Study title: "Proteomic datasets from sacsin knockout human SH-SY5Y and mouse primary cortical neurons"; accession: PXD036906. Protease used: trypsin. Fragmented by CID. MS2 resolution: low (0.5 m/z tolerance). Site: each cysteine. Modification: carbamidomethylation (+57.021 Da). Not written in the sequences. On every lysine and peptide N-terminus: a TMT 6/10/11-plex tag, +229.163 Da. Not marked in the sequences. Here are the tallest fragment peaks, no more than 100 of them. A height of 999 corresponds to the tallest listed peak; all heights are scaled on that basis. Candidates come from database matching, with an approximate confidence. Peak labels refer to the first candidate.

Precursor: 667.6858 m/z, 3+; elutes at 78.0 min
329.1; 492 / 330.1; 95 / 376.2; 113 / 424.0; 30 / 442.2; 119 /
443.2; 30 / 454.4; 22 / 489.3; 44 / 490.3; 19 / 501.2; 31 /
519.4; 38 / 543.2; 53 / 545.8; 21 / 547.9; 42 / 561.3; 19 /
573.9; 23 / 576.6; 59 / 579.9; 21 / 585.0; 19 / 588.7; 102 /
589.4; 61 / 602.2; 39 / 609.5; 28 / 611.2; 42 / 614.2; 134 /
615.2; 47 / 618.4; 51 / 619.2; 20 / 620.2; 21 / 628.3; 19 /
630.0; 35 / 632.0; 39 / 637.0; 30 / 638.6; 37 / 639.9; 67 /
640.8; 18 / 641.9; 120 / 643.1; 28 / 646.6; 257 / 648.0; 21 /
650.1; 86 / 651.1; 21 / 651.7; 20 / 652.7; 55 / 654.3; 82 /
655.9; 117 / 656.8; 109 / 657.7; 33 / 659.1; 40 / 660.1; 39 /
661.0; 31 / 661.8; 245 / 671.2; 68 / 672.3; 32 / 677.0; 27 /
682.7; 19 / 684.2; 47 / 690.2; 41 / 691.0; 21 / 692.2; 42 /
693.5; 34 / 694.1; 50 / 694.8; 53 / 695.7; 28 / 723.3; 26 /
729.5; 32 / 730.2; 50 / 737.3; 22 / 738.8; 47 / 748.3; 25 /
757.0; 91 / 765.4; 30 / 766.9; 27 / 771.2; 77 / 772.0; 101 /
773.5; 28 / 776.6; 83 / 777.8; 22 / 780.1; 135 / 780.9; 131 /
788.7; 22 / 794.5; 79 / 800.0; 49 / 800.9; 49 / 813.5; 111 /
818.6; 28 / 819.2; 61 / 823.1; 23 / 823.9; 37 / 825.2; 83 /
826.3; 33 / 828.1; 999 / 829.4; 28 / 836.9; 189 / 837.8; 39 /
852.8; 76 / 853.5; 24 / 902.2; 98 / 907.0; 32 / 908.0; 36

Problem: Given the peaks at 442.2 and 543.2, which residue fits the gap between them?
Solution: Gap 101.0: threonine (T), residue mass 101.0.

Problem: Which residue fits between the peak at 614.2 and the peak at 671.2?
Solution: For a gap of 57.0, the match is glycine (G), with residue mass 57.0.

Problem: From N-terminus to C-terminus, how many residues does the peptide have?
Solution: The peptide is 18 residues long.

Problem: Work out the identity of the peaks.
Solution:
- y3 +PGR, 329.1
- y4 +L, 442.2
- y5 +T, 543.2
- y6 +F, 690.2
- y11(2+), 588.7
- b3 +TGL, 501.2
- b4 +L, 614.2
- b5 +G, 671.2
- b7 +PG, 825.2
- b15(2+), 836.9
- b15-H2O(2+), 828.1
- parent-H2O(3+), 661.8
- y4 isotope, 443.2
- b4 isotope, 615.2
- y6 isotope, 691.0
- b7 isotope, 826.3

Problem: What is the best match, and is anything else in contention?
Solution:
* TGLLGPGPGDGCFTLPGR - 99%